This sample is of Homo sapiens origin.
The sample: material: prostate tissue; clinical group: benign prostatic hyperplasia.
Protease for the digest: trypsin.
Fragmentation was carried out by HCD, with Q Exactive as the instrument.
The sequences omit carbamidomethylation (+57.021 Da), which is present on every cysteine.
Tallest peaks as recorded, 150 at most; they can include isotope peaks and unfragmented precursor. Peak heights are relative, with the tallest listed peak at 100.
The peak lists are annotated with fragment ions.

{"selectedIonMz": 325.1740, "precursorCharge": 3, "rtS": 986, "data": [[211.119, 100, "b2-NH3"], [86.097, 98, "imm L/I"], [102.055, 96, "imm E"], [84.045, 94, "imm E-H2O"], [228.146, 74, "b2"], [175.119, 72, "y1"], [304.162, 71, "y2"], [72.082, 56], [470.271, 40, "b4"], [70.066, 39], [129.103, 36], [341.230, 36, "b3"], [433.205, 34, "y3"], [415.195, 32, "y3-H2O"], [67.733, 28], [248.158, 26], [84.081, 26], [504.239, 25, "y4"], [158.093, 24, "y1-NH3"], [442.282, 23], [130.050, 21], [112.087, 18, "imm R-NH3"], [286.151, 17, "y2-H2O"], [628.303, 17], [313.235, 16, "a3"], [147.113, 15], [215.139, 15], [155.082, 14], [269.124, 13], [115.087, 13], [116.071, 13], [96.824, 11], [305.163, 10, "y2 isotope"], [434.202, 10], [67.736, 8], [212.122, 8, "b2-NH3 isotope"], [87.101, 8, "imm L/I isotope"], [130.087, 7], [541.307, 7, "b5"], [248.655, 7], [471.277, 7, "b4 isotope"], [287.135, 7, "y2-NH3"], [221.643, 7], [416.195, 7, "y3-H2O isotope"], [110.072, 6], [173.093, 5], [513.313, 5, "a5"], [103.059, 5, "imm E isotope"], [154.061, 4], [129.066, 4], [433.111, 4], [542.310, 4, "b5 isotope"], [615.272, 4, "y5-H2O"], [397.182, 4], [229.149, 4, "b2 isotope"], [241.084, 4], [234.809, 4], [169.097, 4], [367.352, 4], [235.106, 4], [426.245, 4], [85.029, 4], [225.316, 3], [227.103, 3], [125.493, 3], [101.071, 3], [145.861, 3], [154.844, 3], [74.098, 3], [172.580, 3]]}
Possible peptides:
1. ARLEAEER (99%)
Mods: none
Elemental formula: C39H68N14O15
Monoisotopic mass: 972.4989 Da
Intensity explained: 66%
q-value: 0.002
Measured neutral mass: 972.500 Da
Residues the ladder does not order: A1-R2